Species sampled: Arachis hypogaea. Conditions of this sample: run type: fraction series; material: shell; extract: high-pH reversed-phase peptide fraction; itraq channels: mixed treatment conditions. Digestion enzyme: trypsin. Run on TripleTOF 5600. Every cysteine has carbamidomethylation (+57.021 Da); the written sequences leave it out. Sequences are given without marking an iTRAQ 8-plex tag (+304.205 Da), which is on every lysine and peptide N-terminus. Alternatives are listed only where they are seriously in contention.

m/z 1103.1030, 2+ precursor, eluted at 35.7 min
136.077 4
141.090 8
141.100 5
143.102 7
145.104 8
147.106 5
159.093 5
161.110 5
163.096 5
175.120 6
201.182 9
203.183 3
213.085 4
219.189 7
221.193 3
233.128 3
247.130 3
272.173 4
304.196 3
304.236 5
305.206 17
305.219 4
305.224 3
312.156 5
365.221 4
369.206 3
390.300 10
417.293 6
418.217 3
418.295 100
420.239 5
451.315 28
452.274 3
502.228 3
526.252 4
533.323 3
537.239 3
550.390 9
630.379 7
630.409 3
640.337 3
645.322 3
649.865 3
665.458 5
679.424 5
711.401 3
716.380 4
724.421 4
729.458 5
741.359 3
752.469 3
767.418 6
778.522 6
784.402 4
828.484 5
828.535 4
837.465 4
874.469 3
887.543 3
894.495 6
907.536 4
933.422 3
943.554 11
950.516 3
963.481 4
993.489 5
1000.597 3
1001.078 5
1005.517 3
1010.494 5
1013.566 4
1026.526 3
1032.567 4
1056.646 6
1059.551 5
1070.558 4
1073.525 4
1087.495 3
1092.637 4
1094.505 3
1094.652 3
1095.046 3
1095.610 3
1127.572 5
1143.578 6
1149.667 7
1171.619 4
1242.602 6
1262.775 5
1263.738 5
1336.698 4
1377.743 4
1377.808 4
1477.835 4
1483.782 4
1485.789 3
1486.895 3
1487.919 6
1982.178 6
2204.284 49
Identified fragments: 451.315 y1+ +K, 550.390 y2+ +V, 679.424 y3+ +E, 907.536 y5+ +EV, 1092.637 y7+ +NA, 1377.743 y10+ +DLG, 894.495 y14++, 418.295 b1+ +I, 630.379 b3+ +PD, 729.458 b4+ +V, 943.554 b6+ +VD, 837.465 y13-NH3++, 390.300 a1+, 312.156 internal PDV, 526.252 internal PDVVD
Call: IPDVVDLGNAEVEVK (99%)
Elemental formula: C84[13C]14H165N23[15N]2O31
Calculated monoisotopic mass: 2204.2514 Da
Bond coverage: 10 of 14
Taxon: Arachis hypogaea
Neutral mass: 2204.191 Da
Order not shown by the fragments: P2-D3, L7-G8, N9-A10, E11-V12